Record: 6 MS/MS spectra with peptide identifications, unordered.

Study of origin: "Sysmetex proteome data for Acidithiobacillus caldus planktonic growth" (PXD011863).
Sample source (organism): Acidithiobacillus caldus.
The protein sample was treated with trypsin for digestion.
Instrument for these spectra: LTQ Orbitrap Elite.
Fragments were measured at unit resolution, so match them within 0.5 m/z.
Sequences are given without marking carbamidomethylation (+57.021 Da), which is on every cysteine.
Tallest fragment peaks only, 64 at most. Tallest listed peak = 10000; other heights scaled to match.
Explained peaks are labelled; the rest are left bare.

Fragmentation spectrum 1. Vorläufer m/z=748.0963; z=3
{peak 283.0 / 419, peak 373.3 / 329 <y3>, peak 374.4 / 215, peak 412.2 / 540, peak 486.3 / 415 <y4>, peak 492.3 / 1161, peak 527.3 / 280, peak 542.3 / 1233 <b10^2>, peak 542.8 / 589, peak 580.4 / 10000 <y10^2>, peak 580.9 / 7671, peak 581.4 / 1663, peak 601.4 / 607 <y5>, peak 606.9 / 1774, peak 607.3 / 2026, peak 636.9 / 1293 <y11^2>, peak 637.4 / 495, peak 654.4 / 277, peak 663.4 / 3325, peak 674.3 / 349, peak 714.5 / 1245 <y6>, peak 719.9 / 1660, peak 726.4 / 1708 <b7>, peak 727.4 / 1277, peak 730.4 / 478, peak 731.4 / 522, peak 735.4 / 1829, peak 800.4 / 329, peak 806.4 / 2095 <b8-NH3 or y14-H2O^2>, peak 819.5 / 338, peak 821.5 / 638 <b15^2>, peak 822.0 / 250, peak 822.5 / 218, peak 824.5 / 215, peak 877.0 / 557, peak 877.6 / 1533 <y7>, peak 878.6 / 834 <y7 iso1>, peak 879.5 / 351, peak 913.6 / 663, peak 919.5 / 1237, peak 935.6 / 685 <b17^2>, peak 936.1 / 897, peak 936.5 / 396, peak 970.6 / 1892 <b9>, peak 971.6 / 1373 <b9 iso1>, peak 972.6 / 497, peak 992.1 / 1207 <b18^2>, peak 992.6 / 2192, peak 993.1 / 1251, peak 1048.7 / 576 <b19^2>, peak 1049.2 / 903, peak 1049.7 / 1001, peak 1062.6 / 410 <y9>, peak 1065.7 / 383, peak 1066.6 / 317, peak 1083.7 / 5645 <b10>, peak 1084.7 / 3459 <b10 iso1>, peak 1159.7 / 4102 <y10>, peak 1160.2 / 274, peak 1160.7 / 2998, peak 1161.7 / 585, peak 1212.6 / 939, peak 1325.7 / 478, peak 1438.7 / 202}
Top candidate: IPATETLPFLPGQYIDILLK [probable, 90%]
Modified residues: none; Calculated monoisotopic mass: 2241.2661 Da; Precursor error: +0.5 ppm; Protein: CDP-6-deoxy-delta-3,4-glucoseen reductase (BAE27_15785, A0A1E7YIF2); Protein positions: 124-143; Order taken from the database: I1-L7, P8-F9, G12-Q13

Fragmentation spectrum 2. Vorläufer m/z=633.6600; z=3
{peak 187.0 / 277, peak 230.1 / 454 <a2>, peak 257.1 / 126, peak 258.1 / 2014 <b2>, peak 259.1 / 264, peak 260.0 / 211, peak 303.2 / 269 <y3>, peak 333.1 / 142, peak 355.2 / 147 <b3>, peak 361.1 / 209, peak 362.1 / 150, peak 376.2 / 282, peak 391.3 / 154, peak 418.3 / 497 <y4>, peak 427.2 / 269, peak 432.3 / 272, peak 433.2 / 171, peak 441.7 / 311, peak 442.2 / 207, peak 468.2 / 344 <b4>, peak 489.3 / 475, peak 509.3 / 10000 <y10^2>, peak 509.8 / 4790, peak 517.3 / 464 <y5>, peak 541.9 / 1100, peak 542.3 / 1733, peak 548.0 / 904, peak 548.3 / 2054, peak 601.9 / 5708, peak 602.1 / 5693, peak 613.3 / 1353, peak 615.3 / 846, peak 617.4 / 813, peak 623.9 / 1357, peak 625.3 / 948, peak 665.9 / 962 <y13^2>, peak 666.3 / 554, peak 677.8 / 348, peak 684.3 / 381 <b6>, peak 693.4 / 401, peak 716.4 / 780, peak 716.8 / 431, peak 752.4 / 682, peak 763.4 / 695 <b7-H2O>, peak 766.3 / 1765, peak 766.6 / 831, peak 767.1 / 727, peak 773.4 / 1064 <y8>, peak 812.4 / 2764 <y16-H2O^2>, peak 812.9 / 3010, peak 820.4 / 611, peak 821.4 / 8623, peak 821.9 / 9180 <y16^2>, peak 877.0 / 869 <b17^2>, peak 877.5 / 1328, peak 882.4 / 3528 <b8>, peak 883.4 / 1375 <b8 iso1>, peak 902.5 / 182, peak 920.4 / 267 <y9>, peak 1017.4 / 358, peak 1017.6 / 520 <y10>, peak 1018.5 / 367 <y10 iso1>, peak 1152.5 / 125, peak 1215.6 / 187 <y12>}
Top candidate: AWPLTDPTPFGAQVDGVK [secure, 99%]
Modified residues: none; Calculated monoisotopic mass: 1897.9574 Da; Precursor error: +0.4 ppm; Protein: TetH (tetH, A4ZV25); Protein positions: 113-130; Order taken from the database: A1-W2, P7-T8, G11-Q13, G16-V17

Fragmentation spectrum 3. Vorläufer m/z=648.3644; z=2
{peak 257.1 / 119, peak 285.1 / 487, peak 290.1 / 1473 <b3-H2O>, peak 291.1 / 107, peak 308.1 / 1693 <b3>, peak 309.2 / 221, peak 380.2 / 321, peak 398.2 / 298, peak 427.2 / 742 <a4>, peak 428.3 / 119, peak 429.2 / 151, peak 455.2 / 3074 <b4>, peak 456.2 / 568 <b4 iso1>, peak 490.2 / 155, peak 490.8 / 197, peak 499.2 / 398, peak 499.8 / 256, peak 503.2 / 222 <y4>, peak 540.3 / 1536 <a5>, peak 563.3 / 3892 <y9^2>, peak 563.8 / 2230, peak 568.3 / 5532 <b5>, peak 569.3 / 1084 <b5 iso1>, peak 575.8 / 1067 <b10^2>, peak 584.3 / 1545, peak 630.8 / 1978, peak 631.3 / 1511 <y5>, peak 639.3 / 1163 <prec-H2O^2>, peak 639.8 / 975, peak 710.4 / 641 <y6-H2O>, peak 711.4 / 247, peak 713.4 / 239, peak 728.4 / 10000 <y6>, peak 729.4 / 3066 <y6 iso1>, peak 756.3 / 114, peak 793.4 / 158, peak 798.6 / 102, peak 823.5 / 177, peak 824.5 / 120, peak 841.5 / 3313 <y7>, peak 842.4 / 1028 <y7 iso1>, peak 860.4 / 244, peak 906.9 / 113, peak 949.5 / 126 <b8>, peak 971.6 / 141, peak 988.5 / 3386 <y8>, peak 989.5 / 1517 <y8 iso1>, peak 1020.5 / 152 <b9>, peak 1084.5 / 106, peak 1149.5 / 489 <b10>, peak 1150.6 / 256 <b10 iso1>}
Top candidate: GIHFIPQRAEK [secure, 99%]
Modified residues: none; Calculated monoisotopic mass: 1294.7146 Da; Precursor error: -0.3 ppm; Protein: Sulfide-quinone reductase (BAE27_14210, A0A1E7YUC4); Protein positions: 70-80; Order taken from the database: G1-I2

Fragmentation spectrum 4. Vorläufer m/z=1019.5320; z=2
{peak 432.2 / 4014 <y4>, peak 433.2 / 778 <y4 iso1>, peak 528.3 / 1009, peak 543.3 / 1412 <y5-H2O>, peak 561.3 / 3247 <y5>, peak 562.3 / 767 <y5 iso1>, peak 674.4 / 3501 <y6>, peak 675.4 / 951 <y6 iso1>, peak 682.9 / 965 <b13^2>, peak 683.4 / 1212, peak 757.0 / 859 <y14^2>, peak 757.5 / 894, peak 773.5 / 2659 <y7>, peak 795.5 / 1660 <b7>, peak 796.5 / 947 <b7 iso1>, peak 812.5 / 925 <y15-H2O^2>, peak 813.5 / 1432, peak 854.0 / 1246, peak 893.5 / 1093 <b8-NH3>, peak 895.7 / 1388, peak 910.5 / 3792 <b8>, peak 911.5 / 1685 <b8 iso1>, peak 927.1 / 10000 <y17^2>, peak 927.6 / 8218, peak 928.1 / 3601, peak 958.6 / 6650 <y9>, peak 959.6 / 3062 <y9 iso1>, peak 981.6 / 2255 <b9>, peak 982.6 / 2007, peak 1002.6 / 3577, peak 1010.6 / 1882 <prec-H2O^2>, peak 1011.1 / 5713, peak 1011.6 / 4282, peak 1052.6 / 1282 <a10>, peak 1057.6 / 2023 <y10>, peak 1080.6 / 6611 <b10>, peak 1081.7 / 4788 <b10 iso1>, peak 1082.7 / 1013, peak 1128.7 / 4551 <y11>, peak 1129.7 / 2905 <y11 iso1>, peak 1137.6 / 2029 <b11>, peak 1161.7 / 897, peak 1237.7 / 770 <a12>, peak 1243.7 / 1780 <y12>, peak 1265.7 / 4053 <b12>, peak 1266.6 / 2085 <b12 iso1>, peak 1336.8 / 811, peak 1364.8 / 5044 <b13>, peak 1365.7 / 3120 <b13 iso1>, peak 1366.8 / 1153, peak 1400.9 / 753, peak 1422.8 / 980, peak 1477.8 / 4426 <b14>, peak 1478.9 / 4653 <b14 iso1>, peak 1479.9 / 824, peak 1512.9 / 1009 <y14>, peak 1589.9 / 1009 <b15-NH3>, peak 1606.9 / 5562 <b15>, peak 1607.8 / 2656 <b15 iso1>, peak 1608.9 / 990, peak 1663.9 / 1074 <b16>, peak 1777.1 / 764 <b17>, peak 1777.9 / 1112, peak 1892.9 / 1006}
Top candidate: NAPNELRDAVGQVIEGLDK [secure, 99%]
Modified residues: none; Calculated monoisotopic mass: 2037.0491 Da; Precursor error: +0.2 ppm; Protein: 2,3,4,5-tetrahydropyridine-2,6-dicarboxylate N-succinyltransferase (dapD, A0A1E7YQ17); Protein positions: 22-40; Order taken from the database: N1-A2, P3-E5, L6-R7, D18-K19

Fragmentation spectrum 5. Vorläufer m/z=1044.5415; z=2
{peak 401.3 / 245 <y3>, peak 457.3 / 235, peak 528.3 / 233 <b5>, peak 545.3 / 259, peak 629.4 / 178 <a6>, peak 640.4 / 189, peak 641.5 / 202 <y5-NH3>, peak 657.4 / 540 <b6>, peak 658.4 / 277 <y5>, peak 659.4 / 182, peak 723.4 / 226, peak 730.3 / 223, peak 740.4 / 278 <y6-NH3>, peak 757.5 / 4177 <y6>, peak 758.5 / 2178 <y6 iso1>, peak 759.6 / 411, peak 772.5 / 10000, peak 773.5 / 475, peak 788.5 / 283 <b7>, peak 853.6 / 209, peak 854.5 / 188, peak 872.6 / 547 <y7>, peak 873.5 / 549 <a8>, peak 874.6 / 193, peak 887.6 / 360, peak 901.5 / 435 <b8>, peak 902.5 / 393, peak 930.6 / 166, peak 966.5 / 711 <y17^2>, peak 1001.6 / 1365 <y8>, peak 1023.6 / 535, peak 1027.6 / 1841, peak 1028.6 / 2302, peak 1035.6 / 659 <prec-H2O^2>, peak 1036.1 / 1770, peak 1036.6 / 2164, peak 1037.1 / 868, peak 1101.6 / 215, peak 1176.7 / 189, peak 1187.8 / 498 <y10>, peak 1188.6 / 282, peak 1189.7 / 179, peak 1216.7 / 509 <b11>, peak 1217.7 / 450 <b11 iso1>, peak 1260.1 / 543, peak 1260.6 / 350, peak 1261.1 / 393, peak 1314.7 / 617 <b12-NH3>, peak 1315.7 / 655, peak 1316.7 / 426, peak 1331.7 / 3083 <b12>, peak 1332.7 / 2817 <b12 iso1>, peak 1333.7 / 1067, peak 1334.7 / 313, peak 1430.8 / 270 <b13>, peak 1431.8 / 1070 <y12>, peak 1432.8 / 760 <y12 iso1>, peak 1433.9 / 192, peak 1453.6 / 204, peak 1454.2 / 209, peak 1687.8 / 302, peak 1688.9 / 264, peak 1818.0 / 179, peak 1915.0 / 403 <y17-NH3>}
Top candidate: RVQSGEMLSVEDVQELLR [secure, 99%]
Modified residues: none; Calculated monoisotopic mass: 2087.0681 Da; Precursor error: +0.2 ppm; Protein: Septum site-determining protein MinD (BAE27_15065, A0A1E7YJ21); Protein positions: 186-203; Order taken from the database: V2-G5, S9-V10, Q14-E15, L16-R18

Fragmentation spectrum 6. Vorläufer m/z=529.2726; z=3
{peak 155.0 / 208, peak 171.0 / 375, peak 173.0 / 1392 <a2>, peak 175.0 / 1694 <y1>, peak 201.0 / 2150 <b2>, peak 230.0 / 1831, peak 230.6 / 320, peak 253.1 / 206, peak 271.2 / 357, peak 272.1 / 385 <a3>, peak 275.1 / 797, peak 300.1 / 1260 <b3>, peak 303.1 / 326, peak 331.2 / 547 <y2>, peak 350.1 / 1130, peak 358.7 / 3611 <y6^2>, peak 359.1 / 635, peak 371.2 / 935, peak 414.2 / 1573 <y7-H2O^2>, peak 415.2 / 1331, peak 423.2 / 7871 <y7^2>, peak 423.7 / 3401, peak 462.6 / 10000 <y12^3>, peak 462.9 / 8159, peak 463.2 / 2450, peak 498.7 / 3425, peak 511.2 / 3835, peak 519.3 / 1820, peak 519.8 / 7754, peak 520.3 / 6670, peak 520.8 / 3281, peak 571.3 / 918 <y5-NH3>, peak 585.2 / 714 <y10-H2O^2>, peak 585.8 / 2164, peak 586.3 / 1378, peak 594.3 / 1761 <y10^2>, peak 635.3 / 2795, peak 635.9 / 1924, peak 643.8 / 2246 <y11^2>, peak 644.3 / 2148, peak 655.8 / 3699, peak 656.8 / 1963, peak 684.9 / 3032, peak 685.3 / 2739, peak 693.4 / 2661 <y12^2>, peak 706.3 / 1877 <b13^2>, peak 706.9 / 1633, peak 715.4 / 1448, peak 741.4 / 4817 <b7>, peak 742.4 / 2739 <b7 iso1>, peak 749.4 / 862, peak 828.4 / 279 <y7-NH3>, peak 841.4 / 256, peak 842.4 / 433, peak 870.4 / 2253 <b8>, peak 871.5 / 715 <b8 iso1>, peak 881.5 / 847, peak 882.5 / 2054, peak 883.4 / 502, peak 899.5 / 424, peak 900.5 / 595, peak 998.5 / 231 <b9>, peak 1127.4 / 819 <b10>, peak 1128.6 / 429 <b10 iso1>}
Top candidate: AEVVARDEQEAGRR [secure, 99%]
Modified residues: none; Calculated monoisotopic mass: 1584.7968 Da; Precursor error: -0.5 ppm; Protein: 3-dehydroquinate synthase (aroB, A0A1E7YUH5); Protein positions: 227-240; Order taken from the database: A1-E2, A5-D7, A11-G12